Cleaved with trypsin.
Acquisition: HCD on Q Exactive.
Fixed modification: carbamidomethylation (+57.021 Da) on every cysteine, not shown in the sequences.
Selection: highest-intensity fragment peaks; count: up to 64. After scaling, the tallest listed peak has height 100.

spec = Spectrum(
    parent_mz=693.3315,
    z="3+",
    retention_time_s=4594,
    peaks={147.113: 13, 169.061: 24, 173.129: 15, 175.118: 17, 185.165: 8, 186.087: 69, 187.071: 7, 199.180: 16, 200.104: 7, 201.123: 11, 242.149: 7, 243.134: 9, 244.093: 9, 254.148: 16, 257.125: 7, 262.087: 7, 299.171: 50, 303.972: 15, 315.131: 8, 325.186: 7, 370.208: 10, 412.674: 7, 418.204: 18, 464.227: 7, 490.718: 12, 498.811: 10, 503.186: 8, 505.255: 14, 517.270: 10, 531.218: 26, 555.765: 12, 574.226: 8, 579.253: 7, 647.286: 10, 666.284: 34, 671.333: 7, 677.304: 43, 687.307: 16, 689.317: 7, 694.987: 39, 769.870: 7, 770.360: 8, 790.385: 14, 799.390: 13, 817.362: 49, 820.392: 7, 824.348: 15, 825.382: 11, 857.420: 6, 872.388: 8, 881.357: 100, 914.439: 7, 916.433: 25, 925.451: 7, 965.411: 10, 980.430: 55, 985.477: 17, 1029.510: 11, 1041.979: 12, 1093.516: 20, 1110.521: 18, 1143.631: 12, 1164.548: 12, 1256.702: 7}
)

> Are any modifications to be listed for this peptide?
Yes. What should be reported: oxidation on M14.

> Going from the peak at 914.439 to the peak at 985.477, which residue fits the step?
The spacing comes out at 71.038. That corresponds to alanine (A), residue mass 71.037.

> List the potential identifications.
GQLIAGMDQALVGM[Oxidation]CVNER - 99%

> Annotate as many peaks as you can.
169.061  b2-NH3
175.118  y1
186.087  b2
200.104  internal QA
242.149  internal QL
244.093  internal DQ
299.171  b3
315.131  internal DQA
412.674  y6^2
418.204  y3
490.718  y8^2
517.270  y4
677.304  y5
817.362  y7-CH4SO
824.348  y6
881.357  y7
914.439  b9
916.433  y8-CH4SO
980.430  y8
985.477  b10
1029.510  y9-CH4SO
1093.516  y9
1164.548  y10

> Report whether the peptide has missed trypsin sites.
No missed sites.

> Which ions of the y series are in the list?
y1, y3, y4, y5, y6, y7, y8, y9 and y10.

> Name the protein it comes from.
Peptidyl-prolyl cis-trans isomerase FKBP9 (FKBP9, Q2KJC8), residues 92 to 110.